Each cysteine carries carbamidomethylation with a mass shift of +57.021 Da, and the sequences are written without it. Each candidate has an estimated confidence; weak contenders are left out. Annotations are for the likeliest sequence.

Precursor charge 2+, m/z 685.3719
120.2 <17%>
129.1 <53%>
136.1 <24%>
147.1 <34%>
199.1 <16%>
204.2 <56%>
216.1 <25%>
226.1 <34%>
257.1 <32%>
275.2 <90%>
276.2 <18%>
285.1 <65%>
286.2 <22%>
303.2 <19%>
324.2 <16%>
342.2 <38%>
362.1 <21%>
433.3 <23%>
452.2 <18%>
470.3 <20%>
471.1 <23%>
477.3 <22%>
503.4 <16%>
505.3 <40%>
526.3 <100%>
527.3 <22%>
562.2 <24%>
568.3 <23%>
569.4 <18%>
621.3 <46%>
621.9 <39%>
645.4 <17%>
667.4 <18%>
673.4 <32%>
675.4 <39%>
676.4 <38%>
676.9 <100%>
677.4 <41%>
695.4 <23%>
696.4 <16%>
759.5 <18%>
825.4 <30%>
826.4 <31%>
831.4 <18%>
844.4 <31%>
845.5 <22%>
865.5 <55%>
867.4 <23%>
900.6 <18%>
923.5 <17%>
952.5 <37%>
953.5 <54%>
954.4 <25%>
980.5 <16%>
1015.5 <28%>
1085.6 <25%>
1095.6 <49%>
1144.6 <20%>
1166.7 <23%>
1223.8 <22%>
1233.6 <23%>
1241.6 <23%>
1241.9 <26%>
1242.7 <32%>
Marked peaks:
129.1,y1-18
147.1,y1
204.2,y2
226.1,b2
257.1,y3-18
275.2,y3
452.2,b4-18
470.3,b4
503.4,y5
621.3,y12^2+
673.4,y7
676.9,prec-18^2+
867.4,b8
900.6,y9
980.5,b9
1015.5,y10
1095.6,b10
1144.6,y11
1166.7,b11
1241.6,y12
Likeliest peptide: KPEDVQGLIDAGK
How sure: 99%
Other possibilities: nothing close
Elemental formula: C59H100N16O21
Intensity explained: 37%
Backbone bonds with an ion: 10 of 12
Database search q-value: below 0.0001
Protein: Cobalamin (Vitamin B12) biosynthesis CbiG protein (Nmar_0082, A9A121)
Position in protein: 270-282
Organism: Nitrosopumilus maritimus
Order not fixed by the main ion series: V5-Q6, G7-L8

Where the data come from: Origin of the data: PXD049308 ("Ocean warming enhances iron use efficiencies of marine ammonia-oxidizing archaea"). Sample species: Nitrosopumilus maritimus SCM1. Conditions of this sample: strain: SCM1; material: whole cells; medium: trace metal clean medium with 1 mM ammonia. The peptides result from digestion with trypsin. The measurements were made on Orbitrap Fusion. Low-resolution MS/MS; allow 0.5 m/z on fragment masses.